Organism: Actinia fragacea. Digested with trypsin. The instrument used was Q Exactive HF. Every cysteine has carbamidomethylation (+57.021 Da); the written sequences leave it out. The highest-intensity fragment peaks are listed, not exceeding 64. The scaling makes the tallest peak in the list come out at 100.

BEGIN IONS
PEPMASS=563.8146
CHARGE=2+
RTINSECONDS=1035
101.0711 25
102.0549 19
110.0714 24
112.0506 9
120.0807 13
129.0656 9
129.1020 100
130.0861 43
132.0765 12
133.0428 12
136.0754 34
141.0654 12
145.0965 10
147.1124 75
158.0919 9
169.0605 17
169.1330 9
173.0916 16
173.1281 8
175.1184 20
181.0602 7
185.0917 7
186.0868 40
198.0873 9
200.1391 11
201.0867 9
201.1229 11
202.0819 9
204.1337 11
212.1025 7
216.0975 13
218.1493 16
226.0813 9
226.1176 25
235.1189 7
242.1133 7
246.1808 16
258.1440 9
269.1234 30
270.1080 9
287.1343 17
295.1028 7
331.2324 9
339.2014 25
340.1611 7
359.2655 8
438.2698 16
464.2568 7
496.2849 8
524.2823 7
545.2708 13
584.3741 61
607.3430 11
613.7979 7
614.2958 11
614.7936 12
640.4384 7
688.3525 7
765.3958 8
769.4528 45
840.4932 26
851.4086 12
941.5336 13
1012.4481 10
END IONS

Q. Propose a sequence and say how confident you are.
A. ANTAGQPQIVK
ID confidence: very high

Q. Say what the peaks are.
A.
m/z 101.0711: Imm-Q
m/z 129.1020: y1-H2O
m/z 130.0861: y1-NH3
m/z 147.1124: y1
m/z 158.0919: a2
m/z 169.0605: b2-NH3
m/z 186.0868: b2
m/z 246.1808: y2
m/z 269.1234: b3-H2O
m/z 270.1080: b3-NH3
m/z 287.1343: b3
m/z 339.2014: PQI internal
m/z 340.1611: b4-H2O
m/z 359.2655: y3
m/z 438.2698: PQIV internal
m/z 584.3741: y5
m/z 769.4528: y7
m/z 840.4932: y8
m/z 941.5336: y9